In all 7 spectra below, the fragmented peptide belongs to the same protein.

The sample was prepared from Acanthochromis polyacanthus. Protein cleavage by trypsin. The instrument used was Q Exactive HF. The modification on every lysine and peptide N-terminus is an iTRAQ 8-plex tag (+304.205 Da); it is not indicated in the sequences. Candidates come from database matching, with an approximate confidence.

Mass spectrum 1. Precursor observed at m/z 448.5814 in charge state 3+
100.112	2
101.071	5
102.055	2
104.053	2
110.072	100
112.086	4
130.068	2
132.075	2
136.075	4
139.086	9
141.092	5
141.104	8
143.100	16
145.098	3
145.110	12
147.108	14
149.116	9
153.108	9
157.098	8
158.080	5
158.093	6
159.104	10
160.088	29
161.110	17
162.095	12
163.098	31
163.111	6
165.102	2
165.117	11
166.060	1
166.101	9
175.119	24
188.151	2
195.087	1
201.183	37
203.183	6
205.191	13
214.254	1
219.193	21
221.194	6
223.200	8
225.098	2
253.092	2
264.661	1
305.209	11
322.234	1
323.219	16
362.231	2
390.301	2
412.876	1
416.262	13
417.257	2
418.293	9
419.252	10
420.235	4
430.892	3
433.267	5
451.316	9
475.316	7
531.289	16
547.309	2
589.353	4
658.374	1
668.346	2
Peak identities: Q immonium at 101.071; H immonium at 110.072; R-NH3 immonium at 112.086; y1-NH3 at 158.093; y1 at 175.119; a1 at 390.301; y3 at 416.262; b1 at 418.293; b2 at 475.316; y4 at 531.289; b3 at 589.353; b4-H2O at 658.374; y5 at 668.346
Ranked matches:
- LGNSHDLQR	confident

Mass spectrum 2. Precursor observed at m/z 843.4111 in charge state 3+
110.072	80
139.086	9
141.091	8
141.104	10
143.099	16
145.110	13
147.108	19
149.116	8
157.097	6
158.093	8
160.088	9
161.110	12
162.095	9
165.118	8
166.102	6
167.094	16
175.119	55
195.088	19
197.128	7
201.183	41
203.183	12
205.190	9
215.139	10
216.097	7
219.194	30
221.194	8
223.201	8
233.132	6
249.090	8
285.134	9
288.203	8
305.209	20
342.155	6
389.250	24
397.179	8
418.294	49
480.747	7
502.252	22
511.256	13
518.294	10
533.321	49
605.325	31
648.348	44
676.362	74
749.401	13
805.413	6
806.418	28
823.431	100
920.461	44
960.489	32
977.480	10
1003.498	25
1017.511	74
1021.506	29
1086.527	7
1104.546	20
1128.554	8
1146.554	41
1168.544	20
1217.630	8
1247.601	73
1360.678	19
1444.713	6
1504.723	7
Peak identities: H immonium at 110.072; y1-NH3 at 158.093; int(GH-CO) at 167.094; y1 at 175.119; int(GH) at 195.088; int(IT-H2O) at 197.128; int(IT) at 215.139; int(NT) at 216.097; int(TM(+15.99)) at 249.090; int(HF) at 285.134; y2 at 288.203; int(GHF) at 342.155; y3 at 389.250; b1 at 418.294; y8++ at 480.747; y4 at 518.294; b2 at 533.321; y5 at 605.325; b3 at 648.348; y6 at 676.362; b4 at 749.401; y7-H2O at 805.413; b5 at 806.418; y7 at 823.431; b6 at 920.461; y8 at 960.489; b7-H2O at 1003.498; y9 at 1017.511; b7 at 1021.506; b8-CH4SO at 1104.546; y10 at 1146.554; b8 at 1168.544; b9-CH4SO at 1217.630; y11 at 1247.601; y12 at 1360.678
Ranked matches:
- LDDTGNTM(+15.99)ITEGHFASETIR	confident

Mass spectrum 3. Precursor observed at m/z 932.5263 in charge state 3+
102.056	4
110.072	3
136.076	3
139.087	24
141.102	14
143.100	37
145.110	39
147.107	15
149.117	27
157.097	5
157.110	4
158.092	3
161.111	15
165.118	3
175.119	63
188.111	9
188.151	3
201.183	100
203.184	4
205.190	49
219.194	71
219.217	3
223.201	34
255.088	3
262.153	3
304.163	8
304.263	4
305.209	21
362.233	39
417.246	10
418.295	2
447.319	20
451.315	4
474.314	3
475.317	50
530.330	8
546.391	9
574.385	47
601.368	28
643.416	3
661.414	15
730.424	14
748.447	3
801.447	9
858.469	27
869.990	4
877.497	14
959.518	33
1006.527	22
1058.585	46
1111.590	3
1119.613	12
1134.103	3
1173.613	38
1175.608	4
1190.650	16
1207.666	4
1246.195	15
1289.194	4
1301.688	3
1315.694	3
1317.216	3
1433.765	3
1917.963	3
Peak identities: E immonium at 102.056; y1-H2O at 157.110; y1-NH3 at 158.092; y1 at 175.119; y2 at 304.163; b1 at 362.233; y3 at 417.246; a2 at 447.319; b2 at 475.317; y4 at 530.330; a3 at 546.391; b3 at 574.385; y5 at 601.368; b4-H2O at 643.416; b4 at 661.414; y6 at 730.424; b5 at 748.447; y7 at 801.447; y8 at 858.469; b6 at 877.497; y9 at 959.518; b7 at 1006.527; y10 at 1058.585; y18++ at 1111.590; b8 at 1119.613; y11 at 1173.613; b9 at 1190.650
Ranked matches:
- GLVSSEELAKDVTGAEALLER	confident

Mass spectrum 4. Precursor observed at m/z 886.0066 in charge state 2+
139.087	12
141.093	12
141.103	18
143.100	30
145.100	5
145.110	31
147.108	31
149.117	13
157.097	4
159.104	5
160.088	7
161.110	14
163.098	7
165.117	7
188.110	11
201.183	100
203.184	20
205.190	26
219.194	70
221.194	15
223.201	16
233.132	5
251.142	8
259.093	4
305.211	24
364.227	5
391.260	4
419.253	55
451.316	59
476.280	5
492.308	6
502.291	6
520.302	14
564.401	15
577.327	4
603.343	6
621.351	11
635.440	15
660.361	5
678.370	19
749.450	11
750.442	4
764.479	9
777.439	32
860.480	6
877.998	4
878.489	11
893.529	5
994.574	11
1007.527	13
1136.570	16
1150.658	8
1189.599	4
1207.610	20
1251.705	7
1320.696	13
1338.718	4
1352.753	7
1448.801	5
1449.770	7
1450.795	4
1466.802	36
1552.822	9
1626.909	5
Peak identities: intact tag at 305.211; a1 at 391.260; b1 at 419.253; y1 at 451.316; a2 at 492.308; b2-H2O at 502.291; b2 at 520.302; y2 at 564.401; b3-H2O at 603.343; b3 at 621.351; y3 at 635.440; b4-H2O at 660.361; b4 at 678.370; y4 at 764.479; b5 at 777.439; b6-H2O at 860.480; b6 at 878.489; y5 at 893.529; y6 at 994.574; b7 at 1007.527; b8 at 1136.570; y8 at 1150.658; b9-H2O at 1189.599; b9 at 1207.610; y9 at 1251.705; b10 at 1320.696; y10 at 1352.753
Ranked matches:
- NTTGVTEEALK	confident

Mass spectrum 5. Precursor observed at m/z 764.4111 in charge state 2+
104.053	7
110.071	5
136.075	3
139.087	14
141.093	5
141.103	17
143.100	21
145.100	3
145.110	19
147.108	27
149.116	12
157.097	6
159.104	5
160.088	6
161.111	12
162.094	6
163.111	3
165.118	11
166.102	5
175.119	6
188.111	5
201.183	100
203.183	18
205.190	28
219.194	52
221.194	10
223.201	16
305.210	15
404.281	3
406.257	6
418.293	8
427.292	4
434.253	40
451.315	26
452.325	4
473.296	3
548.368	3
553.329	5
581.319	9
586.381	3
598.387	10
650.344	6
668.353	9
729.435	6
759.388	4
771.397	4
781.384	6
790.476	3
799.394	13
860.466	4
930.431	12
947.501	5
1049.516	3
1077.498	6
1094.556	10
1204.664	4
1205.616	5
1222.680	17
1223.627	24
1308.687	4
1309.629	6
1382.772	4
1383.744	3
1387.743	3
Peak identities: M immonium at 104.053; intact tag at 305.210; a1 at 406.257; b1 at 434.253; y1 at 451.315; a2 at 553.329; b2 at 581.319; y2 at 598.387; b3-H2O at 650.344; b3 at 668.353; y3 at 729.435; a4 at 771.397; b4-H2O at 781.384; b4 at 799.394; y4 at 860.466; b5 at 930.431; y5 at 947.501; b6 at 1077.498; y6 at 1094.556
Ranked matches:
- EFSMMFK	confident

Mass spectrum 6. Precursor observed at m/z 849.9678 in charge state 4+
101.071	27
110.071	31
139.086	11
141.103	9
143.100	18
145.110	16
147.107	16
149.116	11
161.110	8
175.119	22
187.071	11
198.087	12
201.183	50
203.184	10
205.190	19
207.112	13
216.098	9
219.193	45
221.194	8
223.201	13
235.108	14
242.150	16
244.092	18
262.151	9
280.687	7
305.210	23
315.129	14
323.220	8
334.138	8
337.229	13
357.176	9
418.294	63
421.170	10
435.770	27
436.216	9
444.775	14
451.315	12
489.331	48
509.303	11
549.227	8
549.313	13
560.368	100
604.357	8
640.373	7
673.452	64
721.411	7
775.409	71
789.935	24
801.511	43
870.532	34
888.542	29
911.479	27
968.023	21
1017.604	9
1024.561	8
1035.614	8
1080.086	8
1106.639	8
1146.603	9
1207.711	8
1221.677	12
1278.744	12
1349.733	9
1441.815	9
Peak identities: Q immonium at 101.071; H immonium at 110.071; y1 at 175.119; int(AD) at 187.071; int(QS-H2O) at 198.087; int(SF-CO) at 207.112; int(QS) at 216.098; int(SF) at 235.108; int(LQ) at 242.150; int(DQ) at 244.092; intact tag at 305.210; int(ADQ) at 315.129; int(FAD) at 334.138; int(DQL) at 357.176; b1 at 418.294; int(SFAD) at 421.170; b2 at 489.331; y4 at 549.313; b3 at 560.368; y7++ at 604.357; b4 at 673.452; y9++ at 721.411; y6 at 775.409; y10++ at 789.935; b5 at 801.511; b6-H2O at 870.532; b6 at 888.542; y13++ at 911.479; y14++ at 968.023; b7-H2O at 1017.604; y15++ at 1024.561; b7 at 1035.614; y16-NH3++ at 1080.086; b8 at 1106.639; y7 at 1207.711; b9 at 1221.677; y8 at 1278.744; b10 at 1349.733; y9 at 1441.815
Ranked matches:
- IAALQSFADQLIGADHYAKPEIFNR	confident

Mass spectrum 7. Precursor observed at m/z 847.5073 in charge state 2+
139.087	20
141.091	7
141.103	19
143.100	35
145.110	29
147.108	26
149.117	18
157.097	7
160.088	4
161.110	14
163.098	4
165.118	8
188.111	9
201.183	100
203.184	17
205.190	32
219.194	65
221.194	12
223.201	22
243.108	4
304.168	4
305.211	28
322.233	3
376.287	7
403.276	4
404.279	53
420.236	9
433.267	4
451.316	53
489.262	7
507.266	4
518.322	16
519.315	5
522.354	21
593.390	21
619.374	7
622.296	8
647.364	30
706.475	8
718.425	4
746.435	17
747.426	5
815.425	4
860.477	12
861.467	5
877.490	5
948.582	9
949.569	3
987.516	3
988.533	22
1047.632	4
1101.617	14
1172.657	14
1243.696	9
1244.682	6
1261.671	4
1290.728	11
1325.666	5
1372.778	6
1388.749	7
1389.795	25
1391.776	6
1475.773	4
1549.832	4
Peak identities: intact tag at 305.211; a1 at 376.287; b1 at 404.279; y1 at 451.316; b2 at 518.322; y2 at 522.354; y3 at 593.390; a3 at 619.374; b3 at 647.364; y4 at 706.475; b4 at 746.435; b5 at 860.477; y6 at 948.582; b6 at 988.533; b7 at 1101.617; b8 at 1172.657; b9 at 1243.696; y9 at 1290.728
Ranked matches:
- VNEVNQLAAK	confident

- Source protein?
  Spectrin alpha chain, non-erythrocytic 1 (A0A3Q1EVZ1).